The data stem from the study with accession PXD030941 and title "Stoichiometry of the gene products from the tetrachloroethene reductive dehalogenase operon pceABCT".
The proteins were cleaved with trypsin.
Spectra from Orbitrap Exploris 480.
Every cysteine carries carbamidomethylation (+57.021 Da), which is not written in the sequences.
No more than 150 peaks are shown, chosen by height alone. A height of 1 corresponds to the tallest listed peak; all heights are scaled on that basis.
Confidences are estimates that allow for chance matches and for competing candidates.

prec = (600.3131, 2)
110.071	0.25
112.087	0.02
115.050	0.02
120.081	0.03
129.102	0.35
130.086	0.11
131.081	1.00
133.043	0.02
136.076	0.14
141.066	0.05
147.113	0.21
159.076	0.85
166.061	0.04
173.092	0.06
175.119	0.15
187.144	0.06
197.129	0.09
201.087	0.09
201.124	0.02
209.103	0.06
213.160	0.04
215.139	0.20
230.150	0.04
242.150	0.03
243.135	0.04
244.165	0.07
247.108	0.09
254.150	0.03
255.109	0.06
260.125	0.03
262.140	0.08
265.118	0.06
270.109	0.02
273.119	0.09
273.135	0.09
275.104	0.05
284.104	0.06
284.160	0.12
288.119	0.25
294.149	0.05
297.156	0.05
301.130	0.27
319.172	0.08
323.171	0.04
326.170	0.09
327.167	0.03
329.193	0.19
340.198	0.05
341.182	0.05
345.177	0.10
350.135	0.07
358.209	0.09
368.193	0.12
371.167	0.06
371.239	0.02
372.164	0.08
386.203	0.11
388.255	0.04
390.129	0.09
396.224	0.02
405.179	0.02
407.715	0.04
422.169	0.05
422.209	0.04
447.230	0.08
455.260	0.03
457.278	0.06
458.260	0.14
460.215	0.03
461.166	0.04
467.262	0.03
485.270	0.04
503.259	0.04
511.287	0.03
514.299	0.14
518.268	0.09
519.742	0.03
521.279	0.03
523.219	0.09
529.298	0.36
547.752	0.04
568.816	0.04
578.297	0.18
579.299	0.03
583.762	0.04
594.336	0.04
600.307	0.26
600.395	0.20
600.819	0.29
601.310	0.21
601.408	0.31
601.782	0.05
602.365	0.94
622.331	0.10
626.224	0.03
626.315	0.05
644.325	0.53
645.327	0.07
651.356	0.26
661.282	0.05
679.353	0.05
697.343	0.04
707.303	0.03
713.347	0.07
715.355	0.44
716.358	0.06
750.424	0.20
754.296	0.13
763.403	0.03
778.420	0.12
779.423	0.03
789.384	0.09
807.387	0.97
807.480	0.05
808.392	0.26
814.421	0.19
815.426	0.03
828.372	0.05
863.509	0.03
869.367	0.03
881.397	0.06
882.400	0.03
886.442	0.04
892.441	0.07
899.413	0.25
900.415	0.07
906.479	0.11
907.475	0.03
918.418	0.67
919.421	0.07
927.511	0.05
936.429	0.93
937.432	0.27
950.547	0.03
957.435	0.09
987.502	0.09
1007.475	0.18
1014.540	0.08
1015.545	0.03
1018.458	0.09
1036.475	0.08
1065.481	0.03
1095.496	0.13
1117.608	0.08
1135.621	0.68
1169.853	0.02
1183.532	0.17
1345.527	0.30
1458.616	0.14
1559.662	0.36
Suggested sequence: GGASLVHGVQM(+15.99)K (0.99)
Chemical formula: C50H86N16O16S; Calculated mass: 1198.6128 Da; Mass error: -1.0 ppm; Explained intensity: 20%; Bond coverage: 10 of 11; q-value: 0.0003
Fragment matches: 110.07 imm. H, 115.05 b2, 129.10 y1-H2O, 130.09 y1-NH3, 147.11 y1, 230.15 y2-CH4SO, 255.11 b4-H2O, 273.12 b4, 294.15 y2, 358.21 a5, 368.19 b5-H2O, 386.20 b5, 405.18 y3-NH3, 407.72 y7(2+), 422.21 y3, 457.28 a6, 467.26 b6-H2O, 485.27 b6, 514.30 y5-CH4SO, 521.28 y4, 578.30 y5, 579.30 y5 iso1, 594.34 a7, 622.33 b7, 651.36 a8, 679.35 b8, 715.36 y6, 716.36 y6 iso1, 750.42 a9, 778.42 b9, 779.42 b9 iso1, 814.42 y7, 815.43 y7 iso1, 863.51 y8-CH4SO, 906.48 b10, 907.48 b10 iso1, 927.51 y8, 950.55 y9-CH4SO, 1014.54 y9, 1015.55 y9 iso1